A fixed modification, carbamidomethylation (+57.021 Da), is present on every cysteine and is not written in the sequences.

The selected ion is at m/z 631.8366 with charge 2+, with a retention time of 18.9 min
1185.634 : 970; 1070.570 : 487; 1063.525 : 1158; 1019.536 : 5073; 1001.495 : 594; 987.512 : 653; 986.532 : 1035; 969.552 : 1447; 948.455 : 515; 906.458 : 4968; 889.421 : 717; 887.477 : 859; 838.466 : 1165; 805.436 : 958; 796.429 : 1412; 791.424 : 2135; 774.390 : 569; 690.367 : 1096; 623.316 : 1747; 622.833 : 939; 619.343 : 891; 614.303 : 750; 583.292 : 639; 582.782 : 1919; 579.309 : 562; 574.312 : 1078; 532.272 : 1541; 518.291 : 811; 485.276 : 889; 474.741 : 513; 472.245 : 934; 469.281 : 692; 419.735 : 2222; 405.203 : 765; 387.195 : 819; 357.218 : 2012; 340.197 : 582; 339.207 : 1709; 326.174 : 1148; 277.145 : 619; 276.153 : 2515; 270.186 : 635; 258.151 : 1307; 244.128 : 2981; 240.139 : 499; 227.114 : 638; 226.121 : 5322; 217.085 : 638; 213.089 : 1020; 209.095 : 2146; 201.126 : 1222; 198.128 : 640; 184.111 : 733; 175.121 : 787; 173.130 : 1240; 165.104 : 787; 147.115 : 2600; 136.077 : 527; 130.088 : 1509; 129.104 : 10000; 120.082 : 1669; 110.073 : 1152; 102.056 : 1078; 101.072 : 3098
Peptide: unassigned

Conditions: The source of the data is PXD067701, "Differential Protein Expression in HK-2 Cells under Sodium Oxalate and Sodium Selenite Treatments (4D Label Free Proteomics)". Organism: Homo sapiens. Experimental condition: strain: HK-2; material: cells; treatment: sodium oxalate. The protein sample was treated with trypsin for digestion. Acquisition details: instrument Q Exactive, fragmentation HCD.